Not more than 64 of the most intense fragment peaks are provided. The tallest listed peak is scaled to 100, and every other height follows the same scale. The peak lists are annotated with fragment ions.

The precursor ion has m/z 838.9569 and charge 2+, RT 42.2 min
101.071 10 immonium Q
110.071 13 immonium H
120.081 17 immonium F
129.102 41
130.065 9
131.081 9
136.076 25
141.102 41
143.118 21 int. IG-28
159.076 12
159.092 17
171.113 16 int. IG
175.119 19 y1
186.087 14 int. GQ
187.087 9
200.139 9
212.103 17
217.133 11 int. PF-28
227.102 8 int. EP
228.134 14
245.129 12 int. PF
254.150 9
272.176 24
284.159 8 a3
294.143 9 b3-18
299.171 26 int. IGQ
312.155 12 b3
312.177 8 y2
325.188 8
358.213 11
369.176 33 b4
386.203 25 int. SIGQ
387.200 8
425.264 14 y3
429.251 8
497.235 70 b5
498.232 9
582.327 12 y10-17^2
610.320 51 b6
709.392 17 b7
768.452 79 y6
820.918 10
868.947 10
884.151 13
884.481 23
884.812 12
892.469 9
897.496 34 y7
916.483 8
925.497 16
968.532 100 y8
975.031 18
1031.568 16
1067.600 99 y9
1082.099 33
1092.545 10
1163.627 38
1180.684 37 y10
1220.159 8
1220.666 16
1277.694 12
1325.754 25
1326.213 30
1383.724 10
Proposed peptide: [-17.0265]-QSIGQIVAEPFVIHR, very strong
Mods: cyclisation to pyroglutamate on the N-terminus
Molecular formula: C77H121N21O21
Monoisotopic mass: 1675.9046 Da
Matched intensity: 56%
Backbone bonds with an ion: 10 of 14
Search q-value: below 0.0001
Precursor neutral mass: 1675.899 Da
Order taken from the database: Q1-I3, P10-V12

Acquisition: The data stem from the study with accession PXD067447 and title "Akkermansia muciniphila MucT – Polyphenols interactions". Origin (species): Akkermansia muciniphila ATCC BAA-835. Protease: trypsin. Spectra from Orbitrap Exploris 480, fragmentation method HCD.